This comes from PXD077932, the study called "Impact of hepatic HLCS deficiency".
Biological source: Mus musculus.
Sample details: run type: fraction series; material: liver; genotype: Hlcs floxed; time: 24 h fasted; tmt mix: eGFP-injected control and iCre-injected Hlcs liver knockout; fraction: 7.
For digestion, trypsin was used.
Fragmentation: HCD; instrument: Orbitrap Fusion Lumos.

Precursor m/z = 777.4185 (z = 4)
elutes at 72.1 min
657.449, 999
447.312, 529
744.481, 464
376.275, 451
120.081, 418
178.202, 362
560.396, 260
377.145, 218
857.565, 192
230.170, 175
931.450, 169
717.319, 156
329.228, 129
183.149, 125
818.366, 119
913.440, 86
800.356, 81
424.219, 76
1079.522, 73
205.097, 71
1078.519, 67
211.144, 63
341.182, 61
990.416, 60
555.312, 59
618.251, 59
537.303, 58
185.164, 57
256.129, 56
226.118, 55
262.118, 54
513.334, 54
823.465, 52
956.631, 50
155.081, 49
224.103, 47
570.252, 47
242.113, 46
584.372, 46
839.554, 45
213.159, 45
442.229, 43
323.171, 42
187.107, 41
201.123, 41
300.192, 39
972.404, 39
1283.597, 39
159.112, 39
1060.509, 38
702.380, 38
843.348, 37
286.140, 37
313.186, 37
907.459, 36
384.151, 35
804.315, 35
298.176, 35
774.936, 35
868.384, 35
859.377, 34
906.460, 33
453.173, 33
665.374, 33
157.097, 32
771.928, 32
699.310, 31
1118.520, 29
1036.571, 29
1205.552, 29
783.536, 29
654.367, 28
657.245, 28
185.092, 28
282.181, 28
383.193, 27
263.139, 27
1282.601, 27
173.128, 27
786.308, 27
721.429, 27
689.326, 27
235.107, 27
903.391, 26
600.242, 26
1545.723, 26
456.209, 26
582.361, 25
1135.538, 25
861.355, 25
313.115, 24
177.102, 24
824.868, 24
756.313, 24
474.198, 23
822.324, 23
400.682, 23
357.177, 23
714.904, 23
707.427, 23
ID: FGGDPGSVTIFGESAGGESVSVLVLSPLAK[TMT6plex]
Reliability: 99%
Alternatives: none
Formula: C137[13C]4H225N32[15N]O45
Monoisotopic mass: 3105.6437 Da
Precursor mass error: +0.4 ppm
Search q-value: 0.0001
Species: Mus musculus
Precursor neutral mass: 3105.645 Da
Fragment matches:
  657.449 y4
  447.312 y2
  744.481 y5
  376.275 y1
  120.081 imm. F
  560.396 y3
  377.145 b4
  857.565 y6
  230.170 whole tag
  931.450 b10
  717.319 b8
  329.228 y4 2+
  183.149 internal PL-CO
  818.366 b9
  913.440 b10-H2O
  800.356 b9-H2O
  1079.522 b11 M+1
  205.097 b2
  1078.519 b11
  211.144 internal PL
  341.182 internal PGSV
  555.312 internal PGSVTI
  618.251 b7
  185.164 internal VL-CO
  262.118 b3
  956.631 y7
  155.081 internal PG
  224.103 internal PGS-H2O
  242.113 internal PGS
  839.554 y6-H2O
  213.159 internal VL
  442.229 internal PGSVT
  187.107 internal SV
  201.123 internal VT
  300.192 internal SVL
  159.112 internal SV-CO
  1060.509 b11-H2O
  298.176 internal LSP
  157.097 internal SP-CO
  699.310 b8-H2O
  185.092 internal SP
  282.181 internal PLA
  173.128 internal VT-CO
  689.326 a8
  600.242 b7-H2O
  1135.538 b12
  177.102 a2
  474.198 b5